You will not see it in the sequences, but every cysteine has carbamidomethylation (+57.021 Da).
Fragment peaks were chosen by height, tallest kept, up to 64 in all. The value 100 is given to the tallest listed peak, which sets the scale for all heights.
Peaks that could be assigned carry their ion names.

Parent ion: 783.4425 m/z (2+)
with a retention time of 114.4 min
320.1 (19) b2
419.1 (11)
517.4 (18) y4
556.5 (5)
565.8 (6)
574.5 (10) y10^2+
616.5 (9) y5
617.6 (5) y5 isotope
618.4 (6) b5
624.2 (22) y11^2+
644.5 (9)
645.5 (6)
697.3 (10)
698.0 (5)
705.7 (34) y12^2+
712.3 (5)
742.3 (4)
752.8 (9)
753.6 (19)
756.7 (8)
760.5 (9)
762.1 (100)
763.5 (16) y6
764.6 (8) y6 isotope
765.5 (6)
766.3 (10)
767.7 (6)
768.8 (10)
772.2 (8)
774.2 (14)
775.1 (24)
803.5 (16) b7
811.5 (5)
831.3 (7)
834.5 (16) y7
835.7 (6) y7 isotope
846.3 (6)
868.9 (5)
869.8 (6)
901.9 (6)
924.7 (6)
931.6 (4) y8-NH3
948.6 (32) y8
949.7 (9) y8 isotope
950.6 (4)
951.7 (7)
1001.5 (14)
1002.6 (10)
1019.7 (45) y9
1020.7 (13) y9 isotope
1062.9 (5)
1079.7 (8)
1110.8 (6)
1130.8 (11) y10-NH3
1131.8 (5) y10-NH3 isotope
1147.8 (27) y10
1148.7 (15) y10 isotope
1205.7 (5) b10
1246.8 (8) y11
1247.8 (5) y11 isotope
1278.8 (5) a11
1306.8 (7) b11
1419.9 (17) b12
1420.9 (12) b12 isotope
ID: [+43.0058]-LYVQANAFVRTLK
Certainty: 0.85
Other contenders: anything else - 0.15
Elemental formula: C72H116N20O19 | Mass error: -1.3 ppm | Bonds covered: 12 of 12 | Order taken from the database: none

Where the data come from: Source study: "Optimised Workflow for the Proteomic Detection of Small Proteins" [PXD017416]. Taxonomy: Bacillus subtilis subsp. subtilis str. 168. Experimental condition: strain: 168 trp+; material: cells; extract: Lys-C digest; method: LTQ Orbitrap Elite, CID. Fragment ions were generated by CID. Fragments were measured at unit resolution, so match them within 0.5 m/z.